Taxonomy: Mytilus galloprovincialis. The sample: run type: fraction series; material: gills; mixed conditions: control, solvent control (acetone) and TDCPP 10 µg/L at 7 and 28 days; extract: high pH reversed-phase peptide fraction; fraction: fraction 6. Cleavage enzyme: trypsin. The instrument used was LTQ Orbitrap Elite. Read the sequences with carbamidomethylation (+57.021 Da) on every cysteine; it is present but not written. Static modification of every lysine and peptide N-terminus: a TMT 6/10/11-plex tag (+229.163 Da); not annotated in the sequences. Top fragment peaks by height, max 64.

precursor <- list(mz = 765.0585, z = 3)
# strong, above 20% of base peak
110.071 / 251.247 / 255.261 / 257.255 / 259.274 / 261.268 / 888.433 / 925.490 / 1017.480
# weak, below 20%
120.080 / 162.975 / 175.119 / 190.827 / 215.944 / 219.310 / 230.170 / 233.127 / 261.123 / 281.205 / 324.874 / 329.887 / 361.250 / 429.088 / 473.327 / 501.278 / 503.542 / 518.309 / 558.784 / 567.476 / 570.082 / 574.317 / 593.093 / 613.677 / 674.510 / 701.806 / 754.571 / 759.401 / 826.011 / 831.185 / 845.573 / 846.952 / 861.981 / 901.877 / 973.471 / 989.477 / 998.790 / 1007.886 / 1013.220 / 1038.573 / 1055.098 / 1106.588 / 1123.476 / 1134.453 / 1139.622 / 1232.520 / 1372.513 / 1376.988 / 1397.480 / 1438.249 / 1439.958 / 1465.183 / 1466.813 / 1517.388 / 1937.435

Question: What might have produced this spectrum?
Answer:
1. GTWGQEEHTIPYFPFVR [confident, 99%]

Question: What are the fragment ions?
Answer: 110.071 (immonium H), 120.080 (immonium F), 175.119 (y1), 230.170 (cleaved tag), 501.278 (y4-NH3), 518.309 (y4), 574.317 (b3), 759.401 (b5), 888.433 (b6), 925.490 (y7), 1017.480 (b7), 1038.573 (y8), 1139.622 (y9)

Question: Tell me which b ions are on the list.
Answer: b3, b5, b6 and b7.

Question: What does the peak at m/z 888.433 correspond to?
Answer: Peak at m/z 888.433, assigned b6: the first 6 residues (GTWGQE), charge 1+.

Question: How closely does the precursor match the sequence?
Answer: Theoretical m/z = 765.0583, thus error = +0.3 ppm.